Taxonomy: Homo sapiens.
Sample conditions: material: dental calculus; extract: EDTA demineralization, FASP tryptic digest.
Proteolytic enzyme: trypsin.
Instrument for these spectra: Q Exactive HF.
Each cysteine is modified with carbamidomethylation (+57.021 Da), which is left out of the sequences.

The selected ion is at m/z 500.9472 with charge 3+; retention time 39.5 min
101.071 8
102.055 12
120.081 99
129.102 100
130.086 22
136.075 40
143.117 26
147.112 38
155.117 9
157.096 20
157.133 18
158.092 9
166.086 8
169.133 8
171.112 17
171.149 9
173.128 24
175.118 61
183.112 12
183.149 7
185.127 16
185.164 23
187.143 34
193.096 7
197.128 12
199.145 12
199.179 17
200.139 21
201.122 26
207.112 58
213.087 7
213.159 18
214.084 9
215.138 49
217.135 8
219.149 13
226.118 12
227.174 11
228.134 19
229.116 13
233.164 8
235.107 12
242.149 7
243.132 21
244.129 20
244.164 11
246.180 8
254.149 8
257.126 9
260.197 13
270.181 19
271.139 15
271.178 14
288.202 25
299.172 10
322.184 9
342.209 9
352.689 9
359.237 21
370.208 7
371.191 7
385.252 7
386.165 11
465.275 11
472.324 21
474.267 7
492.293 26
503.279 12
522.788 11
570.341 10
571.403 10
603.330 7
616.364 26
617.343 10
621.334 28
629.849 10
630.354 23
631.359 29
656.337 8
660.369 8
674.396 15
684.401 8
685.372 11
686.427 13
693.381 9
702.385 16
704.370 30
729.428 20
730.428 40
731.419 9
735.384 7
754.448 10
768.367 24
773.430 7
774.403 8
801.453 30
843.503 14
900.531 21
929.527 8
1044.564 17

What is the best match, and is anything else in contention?
LETLDKN[+0.9840]N[+0.9840]VLAIR
Confidence in the match: 0.99

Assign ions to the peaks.
ion	m/z
y1	175.12
a2	215.14
y7	801.45
y11-NH3++	621.33
y2	288.20
y3	359.24
b2	243.13
y4	472.32
y9	1044.56
y2-NH3	271.18
y6	686.43
immonium E	102.06
y12-H2O++	685.37
y9++	522.79
y8++	465.28
y11++	629.85
y5	571.40
y3-NH3	342.21
y1-NH3	158.09
y8	929.53

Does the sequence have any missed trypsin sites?
The missed-cleavage count is 1, with no cut after K6.

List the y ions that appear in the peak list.
y1, y2, y3, y4, y5, y6, y7, y8, y9 and y11.